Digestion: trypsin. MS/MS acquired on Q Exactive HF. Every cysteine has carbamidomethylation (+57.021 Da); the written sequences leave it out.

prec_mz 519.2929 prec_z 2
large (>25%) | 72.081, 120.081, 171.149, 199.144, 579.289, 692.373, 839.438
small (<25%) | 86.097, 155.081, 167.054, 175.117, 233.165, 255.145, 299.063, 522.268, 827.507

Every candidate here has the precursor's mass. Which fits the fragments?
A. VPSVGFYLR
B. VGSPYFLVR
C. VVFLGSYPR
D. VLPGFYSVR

C

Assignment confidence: 0.99
Explained peaks: 175.117 [y1], 522.268 [y4], 579.289 [y5], 692.373 [y6], 839.438 [y7], 199.144 [b2], 255.145 [y2-NH3], 171.149 [a2], 72.081 [immonium V], 86.097 [immonium L/I], 120.081 [immonium F]